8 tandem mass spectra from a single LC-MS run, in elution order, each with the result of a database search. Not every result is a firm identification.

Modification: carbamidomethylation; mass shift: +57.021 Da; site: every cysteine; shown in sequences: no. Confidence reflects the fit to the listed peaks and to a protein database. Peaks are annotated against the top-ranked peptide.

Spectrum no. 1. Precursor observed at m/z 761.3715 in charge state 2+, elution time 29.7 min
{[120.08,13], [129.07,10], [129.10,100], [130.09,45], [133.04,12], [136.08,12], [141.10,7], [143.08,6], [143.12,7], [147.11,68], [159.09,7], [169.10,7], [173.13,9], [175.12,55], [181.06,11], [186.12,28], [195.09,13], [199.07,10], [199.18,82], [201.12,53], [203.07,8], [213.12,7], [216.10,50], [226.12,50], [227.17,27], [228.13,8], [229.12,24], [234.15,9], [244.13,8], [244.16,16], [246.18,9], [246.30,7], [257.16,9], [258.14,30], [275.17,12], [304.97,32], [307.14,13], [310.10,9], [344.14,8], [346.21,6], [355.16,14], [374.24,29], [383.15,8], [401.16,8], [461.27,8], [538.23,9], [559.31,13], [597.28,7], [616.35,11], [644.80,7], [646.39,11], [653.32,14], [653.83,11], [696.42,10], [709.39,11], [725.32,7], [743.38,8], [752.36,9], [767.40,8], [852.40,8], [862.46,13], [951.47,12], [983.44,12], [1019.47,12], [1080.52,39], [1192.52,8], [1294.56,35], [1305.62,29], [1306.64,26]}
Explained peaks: 120.08 (imm. F); 129.10 (y1-H2O); 130.09 (y1-NH3); 147.11 (y1); 199.07 (b2-NH3); 216.10 (b2); 246.18 (y2); 355.16 (internal-PQE); 374.24 (y3); 461.27 (y4); 644.80 (y11-NH3++); 653.32 (y11++); 709.39 (y6); 752.36 (parent-NH3++); 951.47 (y8); 1080.52 (y9); 1305.62 (y11)
Suggested sequence: SQPQENQFTSQVK isolated at M+1, 99%
Calculated monoisotopic mass: 1519.7267 Da; Explained intensity: 36%; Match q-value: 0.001; Precursor neutral mass: 1520.728 Da (M+1 peak)

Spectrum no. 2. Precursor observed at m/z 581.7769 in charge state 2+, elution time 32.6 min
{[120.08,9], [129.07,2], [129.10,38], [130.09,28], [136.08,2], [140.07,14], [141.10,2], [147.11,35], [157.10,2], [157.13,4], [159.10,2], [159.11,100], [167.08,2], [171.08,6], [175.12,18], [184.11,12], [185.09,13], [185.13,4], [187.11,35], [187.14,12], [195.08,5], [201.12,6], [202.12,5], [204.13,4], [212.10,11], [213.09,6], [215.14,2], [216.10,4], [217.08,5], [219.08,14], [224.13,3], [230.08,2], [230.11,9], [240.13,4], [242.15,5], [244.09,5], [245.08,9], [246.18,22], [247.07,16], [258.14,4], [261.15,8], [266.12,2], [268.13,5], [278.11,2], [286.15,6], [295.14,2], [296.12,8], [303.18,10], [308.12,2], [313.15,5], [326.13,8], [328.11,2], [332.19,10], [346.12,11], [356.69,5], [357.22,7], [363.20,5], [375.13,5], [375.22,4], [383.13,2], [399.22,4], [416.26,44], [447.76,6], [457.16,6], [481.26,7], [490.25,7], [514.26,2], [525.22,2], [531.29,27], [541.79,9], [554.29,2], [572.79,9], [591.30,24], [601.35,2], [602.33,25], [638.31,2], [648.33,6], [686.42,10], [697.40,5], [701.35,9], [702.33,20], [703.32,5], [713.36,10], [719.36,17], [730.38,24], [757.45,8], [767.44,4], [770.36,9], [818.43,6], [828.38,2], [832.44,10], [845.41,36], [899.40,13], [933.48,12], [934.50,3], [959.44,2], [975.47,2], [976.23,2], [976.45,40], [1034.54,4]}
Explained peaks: 159.11 (a2); 175.12 (y1); 187.11 (b2); 286.15 (y2-NH3); 303.18 (y2); 375.13 (internal-MDQ); 416.26 (y3); 514.26 (y4-NH3); 531.29 (y4); 602.33 (y5); 713.36 (y6-NH3); 730.38 (y6); 828.38 (y7-NH3); 845.41 (y7); 976.45 (y8)
Suggested sequence: SVMDQAN[Deamidated]LQR, 99%
Calculated monoisotopic mass: 1161.5448 Da; Explained intensity: 37%; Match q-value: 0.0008; Source protein: Heat shock 70 kDa protein 4L (Hspa4l, P48722); Protein's organism: Mus musculus; Precursor neutral mass: 1161.539 Da

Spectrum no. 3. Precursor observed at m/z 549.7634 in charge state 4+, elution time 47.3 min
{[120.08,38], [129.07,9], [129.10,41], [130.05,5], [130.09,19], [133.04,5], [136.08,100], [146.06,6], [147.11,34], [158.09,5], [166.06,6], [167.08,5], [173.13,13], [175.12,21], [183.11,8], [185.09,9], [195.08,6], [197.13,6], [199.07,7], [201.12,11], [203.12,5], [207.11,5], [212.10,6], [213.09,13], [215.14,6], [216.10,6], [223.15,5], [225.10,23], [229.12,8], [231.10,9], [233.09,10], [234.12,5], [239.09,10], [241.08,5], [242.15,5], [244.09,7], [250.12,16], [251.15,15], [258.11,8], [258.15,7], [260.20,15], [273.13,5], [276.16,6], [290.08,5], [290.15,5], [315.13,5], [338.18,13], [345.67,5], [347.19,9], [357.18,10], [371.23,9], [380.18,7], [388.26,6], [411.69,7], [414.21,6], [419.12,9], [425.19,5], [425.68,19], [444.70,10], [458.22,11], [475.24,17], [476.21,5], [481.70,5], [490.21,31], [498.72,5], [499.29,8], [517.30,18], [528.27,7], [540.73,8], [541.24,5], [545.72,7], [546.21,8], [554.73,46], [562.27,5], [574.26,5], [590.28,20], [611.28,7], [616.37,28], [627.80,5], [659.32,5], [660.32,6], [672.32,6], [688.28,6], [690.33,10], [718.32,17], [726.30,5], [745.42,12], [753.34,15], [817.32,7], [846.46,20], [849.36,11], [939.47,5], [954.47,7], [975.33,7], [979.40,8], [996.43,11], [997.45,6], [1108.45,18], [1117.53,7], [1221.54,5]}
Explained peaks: 129.10 (y1-H2O); 130.09 (y1-NH3); 133.04 (imm. C(cam)); 147.11 (y1); 225.10 (b2); 229.12 (b4-H2O++); 260.20 (y2); 338.18 (b3); 345.67 (b6++); 357.18 (internal-VEQ); 371.23 (y3-NH3); 388.26 (y3); 419.12 (internal-CEE); 425.68 (b7++); 458.22 (internal-QTEV); 475.24 (b4); 481.70 (b8-NH3++); 490.21 (b8++); 499.29 (y4-H2O); 517.30 (y4); 545.72 (b9-H2O++); 546.21 (b9-NH3++); 554.73 (b9++); 562.27 (b5); 611.28 (b10++); 616.37 (y5); 672.32 (b6-H2O); 690.33 (b6); 745.42 (y6); 846.46 (y7); 979.40 (b8); 1108.45 (b9); 1221.54 (b10)
Suggested sequence: SHIHSQCEELQTEVEQLK isolated at M+1, 99%
Calculated monoisotopic mass: 2194.0324 Da; Explained intensity: 43%; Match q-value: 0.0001; Source protein: MORC family CW-type zinc finger protein 3 (Morc3, F7BJB9); Protein's organism: Mus musculus; Precursor neutral mass: 2195.024 Da (M+1 peak)

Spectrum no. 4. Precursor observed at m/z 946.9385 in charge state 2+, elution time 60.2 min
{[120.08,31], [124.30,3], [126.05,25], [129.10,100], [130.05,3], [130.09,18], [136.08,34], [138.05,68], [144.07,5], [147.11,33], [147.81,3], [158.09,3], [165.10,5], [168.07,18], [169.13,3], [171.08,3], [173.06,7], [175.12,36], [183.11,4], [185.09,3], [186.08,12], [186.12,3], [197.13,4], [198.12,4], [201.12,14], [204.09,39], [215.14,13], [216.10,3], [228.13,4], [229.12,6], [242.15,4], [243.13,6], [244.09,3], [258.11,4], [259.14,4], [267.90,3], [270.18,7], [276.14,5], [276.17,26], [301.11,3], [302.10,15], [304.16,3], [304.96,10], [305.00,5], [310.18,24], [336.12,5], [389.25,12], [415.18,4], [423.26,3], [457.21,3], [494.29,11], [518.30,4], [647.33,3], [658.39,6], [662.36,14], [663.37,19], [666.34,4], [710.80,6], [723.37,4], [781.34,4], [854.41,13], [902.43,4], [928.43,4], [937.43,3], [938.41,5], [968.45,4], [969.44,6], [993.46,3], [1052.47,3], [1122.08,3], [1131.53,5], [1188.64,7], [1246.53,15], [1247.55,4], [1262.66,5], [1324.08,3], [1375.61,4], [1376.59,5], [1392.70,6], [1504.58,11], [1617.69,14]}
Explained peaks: 120.08 (imm. F); 129.10 (y1-H2O); 130.09 (y1-NH3); 136.08 (imm. Y); 147.11 (y1); 259.14 (b2-NH3); 276.17 (b2); 301.11 (internal-NDA); 310.18 (y2); 389.25 (b3); 423.26 (y3); 494.29 (y4); 518.30 (b4); 723.37 (y6); 854.41 (y7); 938.41 (parent-NH3++); 968.45 (y8); 1131.53 (y9); 1246.53 (y10); 1375.61 (y11); 1617.69 (y13)
Suggested sequence: FKLEEN[Deamidated]YNMNDALYK, 80%; else FKLEENYN[Deamidated]MNDALYK, 20%
Precursor neutral mass: 1891.862 Da

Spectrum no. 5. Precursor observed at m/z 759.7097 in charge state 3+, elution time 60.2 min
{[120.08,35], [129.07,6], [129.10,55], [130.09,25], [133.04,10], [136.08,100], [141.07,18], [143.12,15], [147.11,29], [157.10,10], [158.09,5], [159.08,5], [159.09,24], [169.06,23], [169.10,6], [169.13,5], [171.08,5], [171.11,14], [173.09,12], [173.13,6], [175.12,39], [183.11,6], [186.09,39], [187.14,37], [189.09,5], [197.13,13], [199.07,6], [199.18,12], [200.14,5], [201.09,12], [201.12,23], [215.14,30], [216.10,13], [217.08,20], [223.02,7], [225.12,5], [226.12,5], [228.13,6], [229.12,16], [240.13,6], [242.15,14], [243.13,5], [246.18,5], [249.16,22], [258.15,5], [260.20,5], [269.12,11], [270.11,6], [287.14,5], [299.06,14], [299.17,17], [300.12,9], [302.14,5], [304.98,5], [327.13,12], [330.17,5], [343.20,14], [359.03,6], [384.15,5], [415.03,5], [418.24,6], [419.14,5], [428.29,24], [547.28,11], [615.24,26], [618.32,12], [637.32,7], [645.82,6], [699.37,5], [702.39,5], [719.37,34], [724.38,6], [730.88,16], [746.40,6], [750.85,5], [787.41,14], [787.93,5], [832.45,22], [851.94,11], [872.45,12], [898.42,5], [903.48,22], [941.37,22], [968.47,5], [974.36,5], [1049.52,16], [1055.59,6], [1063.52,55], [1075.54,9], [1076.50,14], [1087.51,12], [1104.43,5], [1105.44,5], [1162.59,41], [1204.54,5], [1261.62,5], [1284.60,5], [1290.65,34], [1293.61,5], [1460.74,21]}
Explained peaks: 133.04 (imm. C(cam)); 158.09 (a2); 169.06 (b2-NH3); 175.12 (y1); 186.09 (b2); 269.12 (b3-H2O); 270.11 (b3-NH3); 287.14 (b3); 299.17 (internal-GIQ); 302.14 (internal-TAE); 384.15 (b4-H2O); 418.24 (y3); 547.28 (y4); 618.32 (y5); 637.32 (y11-NH3++); 645.82 (y11++); 719.37 (y6); 730.88 (y13++); 787.41 (y14++); 832.45 (y7); 851.94 (y15++); 903.48 (y8); 968.47 (b10-H2O); 1063.52 (y9); 1162.59 (y10); 1290.65 (y11); 1460.74 (y13)
Suggested sequence: ANTDTAELGIQVCALTAEKDR isolated at M+1, 99%
Calculated monoisotopic mass: 2275.1114 Da; Explained intensity: 34%; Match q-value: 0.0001; Source protein: FYVE and coiled-coil domain-containing protein 1 (Fyco1, Q8VDC1); Protein's organism: Mus musculus; Precursor neutral mass: 2276.107 Da (M+1 peak)

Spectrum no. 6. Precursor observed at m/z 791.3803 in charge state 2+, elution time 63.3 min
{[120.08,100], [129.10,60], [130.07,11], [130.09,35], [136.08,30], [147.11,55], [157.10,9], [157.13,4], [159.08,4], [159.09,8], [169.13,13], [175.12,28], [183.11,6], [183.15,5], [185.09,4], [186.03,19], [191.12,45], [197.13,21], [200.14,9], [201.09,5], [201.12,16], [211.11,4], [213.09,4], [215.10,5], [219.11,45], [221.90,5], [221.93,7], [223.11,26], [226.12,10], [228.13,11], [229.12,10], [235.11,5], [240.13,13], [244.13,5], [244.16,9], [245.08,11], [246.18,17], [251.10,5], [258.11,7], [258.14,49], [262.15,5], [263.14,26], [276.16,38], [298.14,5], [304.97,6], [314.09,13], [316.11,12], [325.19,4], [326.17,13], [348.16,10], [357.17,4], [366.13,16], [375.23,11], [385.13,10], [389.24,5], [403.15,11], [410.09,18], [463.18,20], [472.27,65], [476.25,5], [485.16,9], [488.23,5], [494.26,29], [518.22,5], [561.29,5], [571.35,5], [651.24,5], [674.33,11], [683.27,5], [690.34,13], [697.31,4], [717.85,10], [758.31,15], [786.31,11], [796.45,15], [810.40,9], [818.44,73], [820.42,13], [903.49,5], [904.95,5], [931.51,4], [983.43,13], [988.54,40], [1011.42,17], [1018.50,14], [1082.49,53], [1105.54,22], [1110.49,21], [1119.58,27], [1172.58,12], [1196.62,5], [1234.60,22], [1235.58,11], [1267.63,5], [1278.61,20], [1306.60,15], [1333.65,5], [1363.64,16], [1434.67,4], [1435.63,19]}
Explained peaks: -
Suggested sequence: unassigned
Precursor neutral mass: 1580.746 Da

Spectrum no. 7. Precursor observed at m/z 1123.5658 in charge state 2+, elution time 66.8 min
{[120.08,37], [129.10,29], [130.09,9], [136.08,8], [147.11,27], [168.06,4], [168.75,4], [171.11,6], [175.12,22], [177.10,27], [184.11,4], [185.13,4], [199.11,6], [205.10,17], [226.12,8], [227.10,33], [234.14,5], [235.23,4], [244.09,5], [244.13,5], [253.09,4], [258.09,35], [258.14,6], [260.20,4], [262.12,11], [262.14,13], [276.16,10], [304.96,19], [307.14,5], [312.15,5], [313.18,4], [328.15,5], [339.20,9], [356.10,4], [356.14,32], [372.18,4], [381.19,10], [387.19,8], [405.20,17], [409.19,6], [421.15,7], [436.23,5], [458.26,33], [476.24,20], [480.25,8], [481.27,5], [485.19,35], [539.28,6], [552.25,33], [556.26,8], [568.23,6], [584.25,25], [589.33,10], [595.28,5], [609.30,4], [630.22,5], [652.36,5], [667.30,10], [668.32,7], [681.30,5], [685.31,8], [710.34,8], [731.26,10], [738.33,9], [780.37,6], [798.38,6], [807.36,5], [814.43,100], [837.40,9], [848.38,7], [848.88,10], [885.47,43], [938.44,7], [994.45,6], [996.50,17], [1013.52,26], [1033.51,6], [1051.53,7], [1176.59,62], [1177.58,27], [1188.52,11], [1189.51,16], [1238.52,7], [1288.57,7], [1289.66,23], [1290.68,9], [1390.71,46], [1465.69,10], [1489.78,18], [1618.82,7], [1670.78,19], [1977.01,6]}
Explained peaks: 129.10 (y1-H2O); 130.09 (y1-NH3); 136.08 (imm. Y); 147.11 (y1); 171.11 (b2); 258.14 (y2-H2O); 276.16 (y2); 328.15 (internal-TPE); 339.20 (internal-PQL); 356.14 (internal-PEE); 387.19 (y3-H2O); 405.20 (y3); 476.24 (y4); 480.25 (b5-H2O); 485.19 (internal-PEEE); 539.28 (internal-PQLAE); 584.25 (internal-PEEEV); 589.33 (y5); 609.30 (b6-H2O); 738.33 (b7-H2O); 814.43 (y7); 837.40 (b8-H2O); 885.47 (y8); 938.44 (b9-H2O); 996.50 (y9-NH3); 1013.52 (y9); 1051.53 (b10-H2O); 1176.59 (y10); 1289.66 (y11); 1390.71 (y12); 1489.78 (y13); 1618.82 (y14)
Suggested sequence: LGTPEEEVTLYQAPQLAEEK isolated at M+1, 99%
Calculated monoisotopic mass: 2244.1162 Da; Explained intensity: 51%; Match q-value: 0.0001; Source protein: Tetratricopeptide repeat protein 16 (Ttc16, Q8C1F5); Protein's organism: Mus musculus; Precursor neutral mass: 2245.117 Da (M+1 peak)

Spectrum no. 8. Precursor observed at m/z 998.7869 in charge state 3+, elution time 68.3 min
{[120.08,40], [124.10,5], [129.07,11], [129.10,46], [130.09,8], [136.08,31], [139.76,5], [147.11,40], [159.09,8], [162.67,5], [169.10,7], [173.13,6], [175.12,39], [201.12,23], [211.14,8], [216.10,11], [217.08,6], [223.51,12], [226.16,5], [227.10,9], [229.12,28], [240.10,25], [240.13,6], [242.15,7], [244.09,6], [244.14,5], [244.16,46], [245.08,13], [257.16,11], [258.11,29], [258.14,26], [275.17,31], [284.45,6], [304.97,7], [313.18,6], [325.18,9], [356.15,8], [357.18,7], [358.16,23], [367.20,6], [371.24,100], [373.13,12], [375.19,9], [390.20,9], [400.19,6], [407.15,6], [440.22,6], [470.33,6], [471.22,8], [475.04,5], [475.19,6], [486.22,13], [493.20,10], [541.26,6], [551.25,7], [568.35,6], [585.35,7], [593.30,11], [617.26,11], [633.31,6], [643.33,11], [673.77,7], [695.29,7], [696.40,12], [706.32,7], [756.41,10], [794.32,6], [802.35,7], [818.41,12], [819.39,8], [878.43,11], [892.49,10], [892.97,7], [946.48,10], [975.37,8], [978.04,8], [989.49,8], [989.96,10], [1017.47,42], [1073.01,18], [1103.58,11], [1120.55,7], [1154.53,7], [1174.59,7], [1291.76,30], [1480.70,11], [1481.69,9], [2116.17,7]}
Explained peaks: 129.10 (y1-H2O); 130.09 (y1-NH3); 147.11 (y1); 159.09 (imm. W); 201.12 (a2); 229.12 (b2); 257.16 (y2-H2O); 258.14 (y2-NH3); 275.17 (y2); 357.18 (internal-LDQ); 358.16 (b3); 373.13 (internal-DEQ); 390.20 (y3); 475.19 (internal-QMSQ); 486.22 (b4); 617.26 (b5); 643.33 (y10-H2O++); 818.41 (y6); 946.48 (y7); 1017.47 (y17++); 1073.01 (y18-NH3++); 1174.59 (y9)
Suggested sequence: LDEQMSQQPTGSQEMEDLKWELDQK isolated at M+1, 90%
Calculated monoisotopic mass: 2992.3430 Da; Explained intensity: 34%; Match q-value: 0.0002; Source protein: Golgin subfamily A member 3 (Golga3, P55937); Protein's organism: Mus musculus; Precursor neutral mass: 2993.339 Da (M+1 peak)

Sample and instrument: Sample from Mus musculus. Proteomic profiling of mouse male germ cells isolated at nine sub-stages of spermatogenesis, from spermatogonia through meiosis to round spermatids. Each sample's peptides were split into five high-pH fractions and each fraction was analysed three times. Sample conditions: material: male germ cells; time: round spermatids; fraction: fraction 1. Digest: trypsin. Instrument: Q Exactive HF; fragmentation: HCD.